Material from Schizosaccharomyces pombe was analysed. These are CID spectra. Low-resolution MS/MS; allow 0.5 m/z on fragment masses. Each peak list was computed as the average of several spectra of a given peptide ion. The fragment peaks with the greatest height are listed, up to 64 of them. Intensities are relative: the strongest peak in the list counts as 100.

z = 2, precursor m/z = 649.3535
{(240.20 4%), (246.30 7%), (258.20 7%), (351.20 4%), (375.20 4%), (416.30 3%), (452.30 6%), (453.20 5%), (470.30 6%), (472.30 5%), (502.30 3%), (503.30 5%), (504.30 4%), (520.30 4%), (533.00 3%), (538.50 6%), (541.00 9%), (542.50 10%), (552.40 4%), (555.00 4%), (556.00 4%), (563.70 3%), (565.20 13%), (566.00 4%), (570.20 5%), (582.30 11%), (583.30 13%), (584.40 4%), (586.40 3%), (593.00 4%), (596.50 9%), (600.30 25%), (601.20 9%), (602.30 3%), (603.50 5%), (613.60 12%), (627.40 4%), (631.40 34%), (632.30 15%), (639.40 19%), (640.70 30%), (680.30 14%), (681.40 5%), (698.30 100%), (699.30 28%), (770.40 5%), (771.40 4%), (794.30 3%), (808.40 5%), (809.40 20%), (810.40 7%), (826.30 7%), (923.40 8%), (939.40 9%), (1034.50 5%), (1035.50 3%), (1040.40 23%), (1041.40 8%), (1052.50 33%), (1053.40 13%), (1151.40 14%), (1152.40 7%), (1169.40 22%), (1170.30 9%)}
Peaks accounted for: 375.20 [y3] | 698.30 [y6] | 826.30 [y7] | 939.40 [y8] | 470.30 [y8(2+)] | 1040.40 [y9] | 1169.40 [y10] | 258.20 [b2] | 472.30 [b4] | 600.30 [b5] | 794.30 [b7] | 923.40 [b8] | 1052.50 [b9] | 1151.40 [b10] | 808.40 [y7-H2O] | 809.40 [y7-NH3] | 240.20 [b2-H2O] | 582.30 [b5-H2O] | 1034.50 [b9-H2O] | 583.30 [b5-NH3 or y5-H2O] | 680.30 [b6-NH3 or y6-H2O] | 699.30 [y6 M+1] | 810.40 [y7-NH3 M+1] | 1041.40 [y9 M+1] | 1053.40 [b9 M+1] | 1170.30 [y10 M+1]
Peptide matches:
- KETIQPPEEVK	very high
Mods: none | Molecular formula: C57H96N14O20 | Calculated mass: 1296.6925 Da | Cleavages seen: 9 of 10 | Stretches of unproven order: none